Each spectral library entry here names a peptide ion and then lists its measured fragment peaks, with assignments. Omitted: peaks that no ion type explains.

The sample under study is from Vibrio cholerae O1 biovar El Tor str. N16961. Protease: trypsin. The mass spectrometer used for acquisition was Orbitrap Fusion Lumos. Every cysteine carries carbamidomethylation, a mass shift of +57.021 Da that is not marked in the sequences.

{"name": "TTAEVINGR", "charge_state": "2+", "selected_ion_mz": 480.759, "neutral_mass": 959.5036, "x": [102.054, 145.097, 155.080, 173.092, 175.107, 185.092, 201.087, 203.103, 211.107, 229.117, 232.139, 256.130, 274.139, 300.154, 302.133, 329.156, 346.183, 371.200, 375.186, 385.171, 403.181, 421.228, 459.267, 471.756, 558.336, 669.369, 687.378, 758.415], "intensity": [2, 4, 2, 11, 33, 27, 10, 24, 1, 2, 3, 18, 4, 4, 4, 5, 15, 1, 2, 3, 8, 2, 43, 3, 51, 4, 47, 100], "assignment": ["immonium E", "int TA-CO", "int TA-H2O", "int TA", "a2", "b2-H2O", "int AE", "b2", "int EV-H2O", "int EV", "y2", "b3-H2O", "b3", "int AEV", "int TAE", "y3-NH3", "y3", "y7-NH3^2+", "a4", "b4-H2O", "b4", "y8-H2O^2+", "y4", "precursor-H2O^2+", "y5", "y6-H2O", "y6", "y7"]}
Confidence: near certain

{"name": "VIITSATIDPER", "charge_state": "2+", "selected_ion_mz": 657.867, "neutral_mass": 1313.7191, "x": [175.119, 185.165, 213.160, 326.245, 401.215, 730.377, 801.416, 888.446, 989.488], "intensity": [27, 100, 51, 5, 16, 5, 6, 10, 14], "assignment": ["y1", "a2", "b2", "b3", "y3", "y6", "y7", "y8", "y9"]}
Confidence: near certain

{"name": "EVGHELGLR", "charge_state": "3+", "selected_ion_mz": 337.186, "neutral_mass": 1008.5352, "x": [102.055, 110.072, 112.087, 158.092, 175.119, 201.123, 288.204, 306.120, 324.131, 328.199, 345.226, 362.709, 382.213, 391.220, 405.189, 409.219, 458.309, 534.232, 569.345, 587.351], "intensity": [14, 52, 10, 18, 100, 15, 15, 8, 24, 11, 61, 18, 7, 22, 21, 55, 37, 12, 13, 65], "assignment": ["a1", "immonium H", "immonium R-NH3", "y1-NH3", "y1", "a2", "y2", "int GHE-H2O", "int GHE", "y3-NH3", "y3", "y6^2+", "y7-H2O^2+", "y7^2+", "b4-H2O", "b8-H2O^2+", "y4", "b5-H2O", "y5-H2O", "y5"]}
Confidence: near certain

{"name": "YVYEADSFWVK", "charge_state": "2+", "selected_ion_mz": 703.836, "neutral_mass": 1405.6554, "x": [120.081, 129.103, 136.076, 147.113, 235.145, 245.129, 263.139, 432.262, 666.363, 781.385, 852.426, 981.477, 1144.533], "intensity": [85, 14, 100, 18, 94, 15, 18, 15, 16, 10, 26, 20, 37], "assignment": ["immonium F", "y1-H2O", "immonium Y", "y1", "a2", "b2-H2O", "b2", "y3", "y5", "y6", "y7", "y8", "y9"]}
Confidence: near certain